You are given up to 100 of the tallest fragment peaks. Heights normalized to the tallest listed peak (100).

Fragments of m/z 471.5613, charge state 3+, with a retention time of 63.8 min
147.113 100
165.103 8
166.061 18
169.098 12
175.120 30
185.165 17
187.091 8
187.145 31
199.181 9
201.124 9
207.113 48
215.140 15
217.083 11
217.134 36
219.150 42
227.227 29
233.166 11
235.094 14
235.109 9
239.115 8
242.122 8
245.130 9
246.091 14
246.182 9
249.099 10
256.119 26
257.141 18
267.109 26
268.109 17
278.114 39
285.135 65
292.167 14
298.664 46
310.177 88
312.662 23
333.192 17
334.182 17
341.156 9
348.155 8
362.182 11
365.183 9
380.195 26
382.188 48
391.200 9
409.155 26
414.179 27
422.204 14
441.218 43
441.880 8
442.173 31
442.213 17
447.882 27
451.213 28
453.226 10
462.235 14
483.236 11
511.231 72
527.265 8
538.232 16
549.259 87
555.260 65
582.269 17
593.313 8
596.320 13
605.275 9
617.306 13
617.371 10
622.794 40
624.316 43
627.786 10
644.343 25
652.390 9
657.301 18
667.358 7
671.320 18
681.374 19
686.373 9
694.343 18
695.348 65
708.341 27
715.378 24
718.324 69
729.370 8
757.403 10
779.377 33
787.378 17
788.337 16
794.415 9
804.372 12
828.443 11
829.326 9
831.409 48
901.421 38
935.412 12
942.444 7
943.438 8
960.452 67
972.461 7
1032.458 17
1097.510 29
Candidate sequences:
* APFHELYNMYK [99%]
Mods: none
Monoisotopic mass: 1411.6595 Da
Bond coverage: 10 of 10
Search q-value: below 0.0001
Observed mass: 1411.662 Da
Order taken from the database: none
Matched peaks: 147.113 -> y1, 310.177 -> y2, 549.259 -> y8^2+, 511.231 -> PFHE internal, 718.324 -> y5, 960.452 -> y7, 695.348 -> b6, 555.260 -> y4, 382.188 -> PFH internal, 831.409 -> y6, 624.316 -> PFHEL internal, 441.218 -> y3, 622.794 -> y9^2+, 1097.510 -> y8, 447.882 -> y10^3+, 414.179 -> FHE internal, 380.195 -> HEL internal, 409.155 -> YNM internal, 671.320 -> y10^2+, 787.378 -> PFHELY internal, 582.269 -> b5, 538.232 -> y4-NH3, 292.167 -> y2-H2O, 169.098 -> b2, 362.182 -> HEL-H2O internal, 453.226 -> b4, 391.200 -> LYN internal, 527.265 -> FHEL internal, 942.444 -> y7-H2O, 667.358 -> a6, 972.461 -> b8

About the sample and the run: Source species: Danio rerio. The study asks how the germline-specific cap-binding protein eIF4E1b stores and represses maternal mRNAs in zebrafish. Interaction partners were identified by anti-GFP immunoprecipitation with mass spectrometry from oocytes and embryos expressing GFP-tagged eIF4E1b or eIF4E1c, with wild-type lysates as bead controls. TMT proteomics of embryo stages and proteomics of mutant gonads were also performed. Digest: trypsin. Fragmentation | HCD.